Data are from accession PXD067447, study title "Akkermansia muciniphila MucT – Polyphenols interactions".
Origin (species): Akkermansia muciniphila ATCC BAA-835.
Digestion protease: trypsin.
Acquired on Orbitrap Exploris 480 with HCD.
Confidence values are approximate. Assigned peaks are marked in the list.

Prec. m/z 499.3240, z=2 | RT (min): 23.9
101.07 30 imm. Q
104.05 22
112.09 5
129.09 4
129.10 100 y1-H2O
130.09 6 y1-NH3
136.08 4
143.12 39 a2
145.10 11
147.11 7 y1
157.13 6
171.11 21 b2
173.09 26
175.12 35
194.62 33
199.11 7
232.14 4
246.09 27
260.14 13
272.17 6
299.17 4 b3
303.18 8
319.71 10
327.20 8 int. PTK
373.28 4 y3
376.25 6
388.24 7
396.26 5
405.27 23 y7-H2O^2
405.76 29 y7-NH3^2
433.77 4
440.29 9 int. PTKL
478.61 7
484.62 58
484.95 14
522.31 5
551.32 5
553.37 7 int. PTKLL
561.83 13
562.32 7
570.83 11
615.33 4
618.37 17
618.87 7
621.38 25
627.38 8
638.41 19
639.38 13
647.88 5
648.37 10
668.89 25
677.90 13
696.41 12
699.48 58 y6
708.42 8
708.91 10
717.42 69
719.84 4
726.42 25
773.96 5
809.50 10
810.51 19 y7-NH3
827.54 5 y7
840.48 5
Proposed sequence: GIQPTKLLK [highly likely]
Chemical formula: C46H84N12O12; Theoretical neutral mass: 996.6332 Da; Precursor mass error: +0.3 ppm; Explained intensity: 36%; Cleavages seen: 4 of 8; Taxon: Akkermansia muciniphila; Stretches of unproven order: G1-I2, P4-K6